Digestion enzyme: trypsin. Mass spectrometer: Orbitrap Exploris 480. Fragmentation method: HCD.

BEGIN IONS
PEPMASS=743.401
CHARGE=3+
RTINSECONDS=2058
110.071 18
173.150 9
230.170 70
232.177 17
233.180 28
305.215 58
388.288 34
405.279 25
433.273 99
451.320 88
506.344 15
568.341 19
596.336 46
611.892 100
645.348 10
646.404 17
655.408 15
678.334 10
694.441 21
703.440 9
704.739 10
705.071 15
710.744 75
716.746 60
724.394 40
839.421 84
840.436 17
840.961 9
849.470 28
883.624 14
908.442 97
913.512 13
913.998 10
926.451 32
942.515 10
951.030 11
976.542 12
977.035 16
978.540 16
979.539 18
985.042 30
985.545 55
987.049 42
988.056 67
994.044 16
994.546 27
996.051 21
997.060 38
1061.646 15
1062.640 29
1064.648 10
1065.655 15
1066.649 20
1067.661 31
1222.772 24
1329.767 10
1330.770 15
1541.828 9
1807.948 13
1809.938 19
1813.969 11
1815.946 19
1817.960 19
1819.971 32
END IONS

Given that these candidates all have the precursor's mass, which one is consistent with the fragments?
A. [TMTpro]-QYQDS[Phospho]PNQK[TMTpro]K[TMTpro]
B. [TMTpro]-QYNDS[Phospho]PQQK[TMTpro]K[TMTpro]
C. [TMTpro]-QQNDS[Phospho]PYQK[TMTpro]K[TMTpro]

Choose A, [TMTpro]-QYQDS[Phospho]PNQK[TMTpro]K[TMTpro].

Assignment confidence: secure, 99%
Fragment annotation: {"y5++": 611.892, "b1": 433.273, "b5-H3PO4": 908.442, "y1": 451.320, "b4": 839.421, "precursor-H3PO4+++": 710.744, "cleaved tag": 305.215, "b2": 596.336, "b3": 724.394, "y9-H3PO4++": 849.470, "a1": 405.279, "y5": 1222.772, "a2": 568.341, "y6-H3PO4++": 646.404, "y3++": 506.344, "y2": 883.624}